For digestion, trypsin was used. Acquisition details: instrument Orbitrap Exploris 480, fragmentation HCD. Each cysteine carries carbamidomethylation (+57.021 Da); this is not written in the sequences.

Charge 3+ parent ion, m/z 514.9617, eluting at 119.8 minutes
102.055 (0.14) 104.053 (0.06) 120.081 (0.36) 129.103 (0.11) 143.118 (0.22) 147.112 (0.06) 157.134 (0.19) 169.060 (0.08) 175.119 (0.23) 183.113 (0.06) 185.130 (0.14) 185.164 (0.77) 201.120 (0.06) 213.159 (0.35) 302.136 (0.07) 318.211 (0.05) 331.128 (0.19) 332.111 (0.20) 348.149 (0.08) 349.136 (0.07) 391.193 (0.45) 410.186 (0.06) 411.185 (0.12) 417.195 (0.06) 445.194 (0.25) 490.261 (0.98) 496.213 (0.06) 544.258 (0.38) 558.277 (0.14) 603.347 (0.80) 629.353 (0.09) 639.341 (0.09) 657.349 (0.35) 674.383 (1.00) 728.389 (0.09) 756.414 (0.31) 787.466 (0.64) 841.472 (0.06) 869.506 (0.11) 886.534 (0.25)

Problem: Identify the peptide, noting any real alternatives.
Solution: LVSDEIVIAIVSER
ID confidence: 99%

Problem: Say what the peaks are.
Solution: {"674.383": "y6", "490.261": "y4", "603.347": "y5", "185.164": "a2", "787.466": "y7", "391.193": "y3", "544.258": "b5", "213.159": "b2", "657.349": "b6", "756.414": "b7", "886.534": "y8", "445.194": "internal SDEI", "175.119": "y1", "332.111": "internal SDE", "157.134": "internal IA-CO", "185.130": "internal IA", "102.055": "E immonium", "629.353": "a6", "639.341": "b6-H2O", "302.136": "internal VSD"}

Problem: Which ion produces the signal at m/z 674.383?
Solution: m/z 674.383 corresponds to y6, i.e. the last 6 residues (AIVSER), charge 1+.

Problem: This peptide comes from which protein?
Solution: Adenylate kinase (adk1, Q1MIC0, Rhizobium johnstonii), residues 58 to 71; number of other genes with the same peptide: 1.

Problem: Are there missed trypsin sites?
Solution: Missed sites: 0.

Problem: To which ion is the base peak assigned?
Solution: Ion: y6. m/z: 674.383. Corresponds to the last 6 residues (AIVSER), charge 1+.